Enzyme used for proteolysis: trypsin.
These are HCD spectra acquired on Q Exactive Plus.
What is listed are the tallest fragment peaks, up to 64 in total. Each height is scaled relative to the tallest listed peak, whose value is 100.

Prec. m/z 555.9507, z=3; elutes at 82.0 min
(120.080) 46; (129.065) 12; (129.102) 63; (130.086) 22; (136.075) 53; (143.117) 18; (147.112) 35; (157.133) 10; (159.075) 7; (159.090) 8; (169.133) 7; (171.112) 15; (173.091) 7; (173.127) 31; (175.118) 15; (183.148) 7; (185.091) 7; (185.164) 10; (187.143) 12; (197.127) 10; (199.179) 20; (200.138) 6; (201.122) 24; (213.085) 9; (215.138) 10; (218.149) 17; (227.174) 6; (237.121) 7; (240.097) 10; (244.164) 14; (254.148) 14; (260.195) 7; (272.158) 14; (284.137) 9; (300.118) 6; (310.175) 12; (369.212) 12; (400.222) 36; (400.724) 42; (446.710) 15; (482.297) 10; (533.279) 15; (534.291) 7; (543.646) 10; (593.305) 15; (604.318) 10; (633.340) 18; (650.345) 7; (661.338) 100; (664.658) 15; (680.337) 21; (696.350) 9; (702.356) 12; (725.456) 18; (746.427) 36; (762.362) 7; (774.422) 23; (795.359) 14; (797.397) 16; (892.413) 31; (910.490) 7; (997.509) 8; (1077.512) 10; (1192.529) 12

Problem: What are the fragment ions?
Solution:
b2-NH3^2+	120.080
y1-H2O	129.102
y1-NH3	130.086
immonium Y	136.075
y1	147.112
immonium W	159.090
internal PDS	300.118
y2	310.175
y7^2+	446.710
b4	533.279
y4	593.305
b5	604.318
a6	633.340
b6	661.338
y5	680.337
a7	746.427
b7	774.422
y6	795.359
y7	892.413

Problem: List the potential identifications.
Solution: RVNYAGLPDSPWYK, very high

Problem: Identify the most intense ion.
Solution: What appears at m/z 661.338 is b6, namely the first 6 residues (RVNYAG), charge 1+.